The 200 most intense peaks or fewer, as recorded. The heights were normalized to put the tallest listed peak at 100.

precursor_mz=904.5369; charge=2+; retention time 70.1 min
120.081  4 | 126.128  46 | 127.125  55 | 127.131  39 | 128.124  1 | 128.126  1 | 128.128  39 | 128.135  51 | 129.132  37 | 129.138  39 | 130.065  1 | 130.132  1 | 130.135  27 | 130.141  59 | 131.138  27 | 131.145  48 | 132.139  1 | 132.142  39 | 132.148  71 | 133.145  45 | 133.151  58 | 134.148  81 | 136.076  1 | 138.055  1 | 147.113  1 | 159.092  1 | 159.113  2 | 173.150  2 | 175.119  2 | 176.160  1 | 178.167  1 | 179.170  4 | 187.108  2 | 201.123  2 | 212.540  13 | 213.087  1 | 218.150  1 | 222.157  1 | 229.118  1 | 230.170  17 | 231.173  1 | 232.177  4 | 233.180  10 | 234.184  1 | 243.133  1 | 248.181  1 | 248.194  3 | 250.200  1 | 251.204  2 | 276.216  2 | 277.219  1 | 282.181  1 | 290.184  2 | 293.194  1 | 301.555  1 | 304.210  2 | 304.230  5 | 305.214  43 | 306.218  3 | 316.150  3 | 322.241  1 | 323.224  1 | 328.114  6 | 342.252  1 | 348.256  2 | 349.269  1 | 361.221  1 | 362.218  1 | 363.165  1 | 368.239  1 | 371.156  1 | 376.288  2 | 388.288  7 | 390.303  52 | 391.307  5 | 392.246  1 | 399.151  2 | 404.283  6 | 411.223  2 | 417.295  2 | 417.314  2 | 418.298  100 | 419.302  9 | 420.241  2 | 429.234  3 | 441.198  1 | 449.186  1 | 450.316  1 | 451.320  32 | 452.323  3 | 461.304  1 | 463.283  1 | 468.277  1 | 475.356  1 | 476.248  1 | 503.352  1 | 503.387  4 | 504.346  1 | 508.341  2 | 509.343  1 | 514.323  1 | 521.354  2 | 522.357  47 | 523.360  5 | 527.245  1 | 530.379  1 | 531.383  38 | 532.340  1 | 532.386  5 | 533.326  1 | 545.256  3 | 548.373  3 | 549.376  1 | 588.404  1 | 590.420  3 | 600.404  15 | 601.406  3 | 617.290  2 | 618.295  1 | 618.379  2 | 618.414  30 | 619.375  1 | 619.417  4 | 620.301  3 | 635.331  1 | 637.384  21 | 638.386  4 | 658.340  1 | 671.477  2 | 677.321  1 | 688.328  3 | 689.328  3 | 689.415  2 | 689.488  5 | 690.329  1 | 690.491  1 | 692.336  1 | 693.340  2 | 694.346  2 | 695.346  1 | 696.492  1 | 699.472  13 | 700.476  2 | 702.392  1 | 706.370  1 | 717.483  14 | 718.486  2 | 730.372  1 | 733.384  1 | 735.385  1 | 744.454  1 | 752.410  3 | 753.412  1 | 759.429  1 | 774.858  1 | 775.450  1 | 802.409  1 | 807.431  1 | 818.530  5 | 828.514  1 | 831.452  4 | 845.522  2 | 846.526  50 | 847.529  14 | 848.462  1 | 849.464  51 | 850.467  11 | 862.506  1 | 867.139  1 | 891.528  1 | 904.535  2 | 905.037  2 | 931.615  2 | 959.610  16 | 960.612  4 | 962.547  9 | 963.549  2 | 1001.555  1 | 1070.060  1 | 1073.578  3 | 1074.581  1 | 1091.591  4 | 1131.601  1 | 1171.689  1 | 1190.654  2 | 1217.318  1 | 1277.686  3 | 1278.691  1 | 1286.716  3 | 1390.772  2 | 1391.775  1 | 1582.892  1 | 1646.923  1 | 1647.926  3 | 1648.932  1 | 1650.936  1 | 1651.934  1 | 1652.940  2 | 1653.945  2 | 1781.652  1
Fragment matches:
* 126.128 = reporter ion
* 127.125 = reporter ion
* 127.131 = reporter ion
* 128.124 = reporter ion
* 128.126 = reporter ion
* 128.128 = reporter ion
* 128.135 = reporter ion
* 129.132 = reporter ion
* 129.138 = reporter ion
* 130.132 = reporter ion
* 130.135 = reporter ion
* 130.141 = reporter ion
* 131.138 = reporter ion
* 131.145 = reporter ion
* 132.139 = reporter ion
* 132.142 = reporter ion
* 132.148 = reporter ion
* 133.145 = reporter ion
* 133.151 = reporter ion
* 134.148 = reporter ion
* 159.113 = internal SV-CO
* 187.108 = internal SV
* 201.123 = internal IS
* 213.087 = internal PD
* 229.118 = internal VE
* 243.133 = internal EL
* 305.214 = intact tag
* 306.218 = intact tag 13C
* 316.150 = internal SVE
* 328.114 = internal PDD
* 390.303 = a1
* 391.307 = a1 13C
* 399.151 = internal PDDA
* 418.298 = b1
* 419.302 = b1 13C
* 429.234 = internal ISVE
* 441.198 = internal LPDD
* 451.320 = y1
* 452.323 = y1 13C
* 503.387 = a2
* 504.346 = y2-H2O
* 522.357 = y2
* 523.360 = y2 13C
* 531.383 = b2
* 532.386 = b2 13C
* 590.420 = a3
* 600.404 = b3-H2O
* 601.406 = b3-H2O 13C
* 618.414 = b3
* 619.375 = y3-H2O
* 619.417 = b3 13C
* 637.384 = y3
* 638.386 = y3 13C
* 689.488 = a4
* 690.491 = a4 13C
* 699.472 = b4-H2O
* 700.476 = b4-H2O 13C
* 717.483 = b4
* 718.486 = b4 13C
* 735.385 = y4-NH3
* 752.410 = y4
* 753.412 = y4 13C
* 818.530 = a5
* 828.514 = b5-H2O
* 831.452 = y5-H2O
* 846.526 = b5
* 847.529 = b5 13C
* 849.464 = y5
* 850.467 = y5 13C
* 904.535 = parent 2+
* 905.037 = parent 2+ 13C
* 931.615 = a6
* 959.610 = b6
* 960.612 = b6 13C
* 962.547 = y6
* 963.549 = y6 13C
* 1073.578 = y7-H2O
* 1074.581 = y7-H2O 13C
* 1091.591 = y7
* 1171.689 = b8
* 1190.654 = y8
* 1277.686 = y9
* 1278.691 = y9 13C
* 1286.716 = b9
* 1390.772 = y10
* 1391.775 = y10 13C
Ranked matches: {"[TMTpro]-IISVELPDDAK[TMTpro]": "99%"}
PTMs: a TMTpro tag on the N-terminus and a TMTpro tag on K11
Monoisotopic mass: 1807.0588 Da
Error: +0.2 ppm
Bond coverage: 10 of 10
Source protein: Reelin (Reln, P58751)
Position in protein: 825-835
Protein's organism: Rattus norvegicus
Order not fixed by the main ion series: none

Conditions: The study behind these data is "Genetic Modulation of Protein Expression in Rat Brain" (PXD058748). organism=Rattus norvegicus. The sample: material: whole brain. The proteins had been digested by trypsin. Peptides were fragmented with HCD and the spectra were recorded on Orbitrap Fusion.